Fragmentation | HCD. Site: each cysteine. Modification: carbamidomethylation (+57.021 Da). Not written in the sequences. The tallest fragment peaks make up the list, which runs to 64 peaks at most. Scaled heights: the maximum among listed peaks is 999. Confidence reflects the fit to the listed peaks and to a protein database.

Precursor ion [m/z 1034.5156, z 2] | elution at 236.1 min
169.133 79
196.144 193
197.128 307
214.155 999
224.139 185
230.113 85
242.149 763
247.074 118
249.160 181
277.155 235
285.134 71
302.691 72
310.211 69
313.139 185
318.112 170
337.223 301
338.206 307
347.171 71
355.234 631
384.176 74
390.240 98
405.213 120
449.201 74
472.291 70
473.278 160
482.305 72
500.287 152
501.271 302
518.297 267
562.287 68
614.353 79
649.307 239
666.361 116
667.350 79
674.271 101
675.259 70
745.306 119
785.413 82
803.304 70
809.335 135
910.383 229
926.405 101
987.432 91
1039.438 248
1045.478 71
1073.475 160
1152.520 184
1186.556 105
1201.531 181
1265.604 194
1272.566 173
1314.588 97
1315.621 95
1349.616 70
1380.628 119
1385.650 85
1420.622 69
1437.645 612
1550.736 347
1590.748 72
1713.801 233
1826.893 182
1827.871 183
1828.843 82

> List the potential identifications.
QILYLGDLLETCHFQAF
P(correct): 99%
Alternative assignments: none found

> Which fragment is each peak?
649.307 = y5, 809.335 = y6, 910.383 = y7, 1039.438 = y8, 1152.520 = y9, 1265.604 = y10, 1380.628 = y11, 1437.645 = y12, 1550.736 = y13, 1713.801 = y14, 1826.893 = y15, 242.149 = b2, 355.234 = b3, 518.297 = b4, 347.171 = y3-H2O, 1420.622 = y12-NH3, 224.139 = b2-H2O, 337.223 = b3-H2O, 338.206 = b3-NH3, 500.287 = b4-H2O, 501.271 = b4-NH3, 614.353 = b5-NH3, 785.413 = b7-H2O, 214.155 = a2, 249.160 = internal-LY-CO, 277.155 = internal-LY, 285.134 = internal-HF, 390.240 = internal-ILY, 449.201 = internal-YLGD

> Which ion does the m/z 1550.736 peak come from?
The peak at m/z 1550.736 comes from y13, that is, the last 13 residues (LGDLLETCHFQAF), charge 1+.

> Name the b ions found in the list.
b2, b3 and b4.

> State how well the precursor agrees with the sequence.
The expected m/z is 1034.5141, making the error +1.5 ppm.